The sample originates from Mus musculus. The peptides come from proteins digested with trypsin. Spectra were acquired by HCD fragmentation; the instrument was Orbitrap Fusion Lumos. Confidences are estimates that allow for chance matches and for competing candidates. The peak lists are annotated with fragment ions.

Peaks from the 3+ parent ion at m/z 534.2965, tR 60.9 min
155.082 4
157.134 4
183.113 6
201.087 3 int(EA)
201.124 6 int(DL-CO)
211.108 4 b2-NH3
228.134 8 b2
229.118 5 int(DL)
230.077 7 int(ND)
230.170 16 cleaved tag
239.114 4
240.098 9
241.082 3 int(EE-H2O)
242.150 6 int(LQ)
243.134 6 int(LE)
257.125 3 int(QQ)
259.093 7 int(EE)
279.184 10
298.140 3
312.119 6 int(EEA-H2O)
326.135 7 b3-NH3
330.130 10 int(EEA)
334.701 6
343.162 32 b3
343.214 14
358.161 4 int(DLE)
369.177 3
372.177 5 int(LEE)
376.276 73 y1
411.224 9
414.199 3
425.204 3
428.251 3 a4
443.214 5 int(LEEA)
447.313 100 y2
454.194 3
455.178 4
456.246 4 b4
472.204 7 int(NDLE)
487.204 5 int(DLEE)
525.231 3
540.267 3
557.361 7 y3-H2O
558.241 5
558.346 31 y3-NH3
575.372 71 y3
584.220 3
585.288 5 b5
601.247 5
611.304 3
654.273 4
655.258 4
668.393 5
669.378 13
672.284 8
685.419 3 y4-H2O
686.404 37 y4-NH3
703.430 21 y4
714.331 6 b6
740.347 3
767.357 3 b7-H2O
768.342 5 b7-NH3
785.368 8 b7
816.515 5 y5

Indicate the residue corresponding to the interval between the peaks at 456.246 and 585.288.
The difference is 129.042, which corresponds to glutamate (E), residue mass 129.043.

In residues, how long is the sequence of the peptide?
It contains 12 residues.

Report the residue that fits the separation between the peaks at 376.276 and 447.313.
Observed difference: 71.037. Matching residue: alanine (A). Residue mass: 71.037.

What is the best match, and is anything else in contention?
1. LNDLEEALQQAK[TMT6plex] | 0.99

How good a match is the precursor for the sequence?
We calculate m/z 534.2963, so the error is +0.4 ppm.